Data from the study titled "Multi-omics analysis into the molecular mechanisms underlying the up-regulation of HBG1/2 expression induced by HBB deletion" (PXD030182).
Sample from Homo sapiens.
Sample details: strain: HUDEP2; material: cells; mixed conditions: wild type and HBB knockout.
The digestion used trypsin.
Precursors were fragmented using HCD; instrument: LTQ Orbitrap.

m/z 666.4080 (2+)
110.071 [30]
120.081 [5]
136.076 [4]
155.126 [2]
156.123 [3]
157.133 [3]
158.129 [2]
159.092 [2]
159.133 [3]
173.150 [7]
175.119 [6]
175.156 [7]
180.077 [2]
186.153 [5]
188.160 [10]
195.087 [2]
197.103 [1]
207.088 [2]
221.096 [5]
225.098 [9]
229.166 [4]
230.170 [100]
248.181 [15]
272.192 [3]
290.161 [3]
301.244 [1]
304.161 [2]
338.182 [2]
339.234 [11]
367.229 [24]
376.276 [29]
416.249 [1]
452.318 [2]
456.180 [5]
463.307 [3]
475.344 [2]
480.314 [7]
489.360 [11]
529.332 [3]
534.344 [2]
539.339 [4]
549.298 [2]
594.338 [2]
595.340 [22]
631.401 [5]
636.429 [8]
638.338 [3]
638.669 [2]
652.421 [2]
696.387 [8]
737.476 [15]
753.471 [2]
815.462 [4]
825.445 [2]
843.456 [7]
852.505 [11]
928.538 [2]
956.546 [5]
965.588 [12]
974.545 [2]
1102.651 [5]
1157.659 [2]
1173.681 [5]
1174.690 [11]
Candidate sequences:
1. [TMT6plex]-HLDTFLK[TMT6plex] 99%
PTMs: a TMT 6/10/11-plex tag on the N-terminus and a TMT 6/10/11-plex tag on K7; Chemical formula: C57[13C]8H104N12[15N]2O15; Calculated mass: 1330.8015 Da; Matched intensity: 65%; Cleavages seen: 6 of 6; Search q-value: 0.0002; Protein: Thiopurine S-methyltransferase (TPMT, P51580); Protein's organism: Homo sapiens; Residues the ladder does not order: none
Ion assignments: 110.071 H immonium, 120.081 F immonium, 230.170 cleaved tag, 339.234 a1+, 367.229 b1+, 376.276 y1+, 452.318 a2+, 480.314 b2+, 489.360 y2+, 595.340 b3+, 636.429 y3+, 696.387 b4+, 737.476 y4+, 815.462 a5+, 825.445 b5-H2O+, 843.456 b5+, 852.505 y5+, 956.546 b6+, 965.588 y6+